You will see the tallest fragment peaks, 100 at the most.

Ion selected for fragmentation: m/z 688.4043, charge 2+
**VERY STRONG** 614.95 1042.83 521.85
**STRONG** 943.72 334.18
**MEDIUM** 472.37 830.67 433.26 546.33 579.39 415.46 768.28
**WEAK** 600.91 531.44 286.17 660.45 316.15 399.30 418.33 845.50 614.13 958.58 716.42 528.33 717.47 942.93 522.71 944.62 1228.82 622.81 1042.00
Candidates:
* (+304.21)-ILEGLLVDAE (prob. 99%)
Modified residues: a TMTpro tag on the N-terminus; Precursor mass error: +0.7 ppm; Matched intensity: 48%; Bond coverage: 7 of 9; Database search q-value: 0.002; Species: Streptomyces venezuelae; Neutral mass: 1374.794 Da; Peptide ends: one end was not made by the enzyme; Residues whose order the peaks leave open: G4-L5, D8-A9
Peak assignments: 334.18 -> y3; 433.26 -> y4; 546.33 -> y5; 716.42 -> y7; 845.50 -> y8; 958.58 -> y9; 418.33 -> b1; 531.44 -> b2; 660.45 -> b3; 830.67 -> b5; 943.72 -> b6; 1042.83 -> b7; 1228.82 -> b9; 316.15 -> y3-18; 528.33 -> y5-18; 944.62 -> b6 M+1

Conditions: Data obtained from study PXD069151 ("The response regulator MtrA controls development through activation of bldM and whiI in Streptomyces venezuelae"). The sample was sourced from Streptomyces venezuelae. The study asks how the response regulator MtrA controls development in Streptomyces venezuelae, whose deletion mutant is bald on R2YE but sporulates on MYM agar. Wild-type and mtrA deletion strains were grown on MYM or R2YE (without glucose) agar and compared by TMT-multiplexed proteomics. Conditions of this sample: strain: NRRL B-65442; material: mycelium from agar colonies; time: 5 days; mixed channels: wild type and mtrA deletion, each on MYM agar and R2YE agar; genome: NZ_CP018074.1. Proteins were digested with trypsin. Spectra were acquired by CID fragmentation; the instrument was Orbitrap Eclipse. Low-resolution MS/MS; allow 0.5 m/z on fragment masses.